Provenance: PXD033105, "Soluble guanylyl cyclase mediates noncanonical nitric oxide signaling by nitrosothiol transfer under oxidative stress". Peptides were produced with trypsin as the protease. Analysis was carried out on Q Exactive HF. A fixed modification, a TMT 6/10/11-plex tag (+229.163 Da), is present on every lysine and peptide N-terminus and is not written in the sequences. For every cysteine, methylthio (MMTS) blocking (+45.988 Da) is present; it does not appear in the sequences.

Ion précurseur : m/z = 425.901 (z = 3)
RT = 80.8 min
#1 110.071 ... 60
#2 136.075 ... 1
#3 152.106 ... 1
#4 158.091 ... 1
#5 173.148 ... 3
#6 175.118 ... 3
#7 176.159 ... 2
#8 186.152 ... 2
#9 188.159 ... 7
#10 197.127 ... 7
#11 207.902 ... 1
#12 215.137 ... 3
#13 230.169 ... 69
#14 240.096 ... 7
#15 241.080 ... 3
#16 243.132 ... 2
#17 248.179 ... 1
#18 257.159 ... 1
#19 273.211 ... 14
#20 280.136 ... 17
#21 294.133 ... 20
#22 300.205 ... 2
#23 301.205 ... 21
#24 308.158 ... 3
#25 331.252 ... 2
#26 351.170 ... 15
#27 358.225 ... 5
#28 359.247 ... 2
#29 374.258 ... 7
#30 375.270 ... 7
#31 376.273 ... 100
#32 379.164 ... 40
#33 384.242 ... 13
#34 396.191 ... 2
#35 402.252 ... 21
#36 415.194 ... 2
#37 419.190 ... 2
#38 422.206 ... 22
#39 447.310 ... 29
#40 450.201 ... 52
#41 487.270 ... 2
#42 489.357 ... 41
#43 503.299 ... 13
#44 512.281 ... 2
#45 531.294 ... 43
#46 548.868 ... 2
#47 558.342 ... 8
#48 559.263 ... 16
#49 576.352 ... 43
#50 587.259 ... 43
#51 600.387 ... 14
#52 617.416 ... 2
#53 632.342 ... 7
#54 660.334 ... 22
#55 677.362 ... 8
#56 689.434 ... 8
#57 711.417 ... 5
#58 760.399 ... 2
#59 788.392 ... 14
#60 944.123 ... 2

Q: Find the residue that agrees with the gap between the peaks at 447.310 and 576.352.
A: Gap 129.042: glutamate (E), residue mass 129.043.

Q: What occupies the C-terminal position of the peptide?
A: Lysine, K.

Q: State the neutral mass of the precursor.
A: 1274.681 Da, obtained as 3 × (m/z − 1.00728).

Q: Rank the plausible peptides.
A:
1) CAHIEAK - 99%

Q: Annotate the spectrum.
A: y1 376.27, y2 447.31, y3 576.35, y4 689.43, b1 379.16, b2 450.20, b3 587.26, b3 2+ 294.13, b5 2+ 415.19, y1-NH3 359.25, y3-H2O 558.34, a1 351.17, a2 422.21, a3 559.26, int(IE-CO) 215.14, int(IE) 243.13, H immonium 110.07, cleaved tag 230.17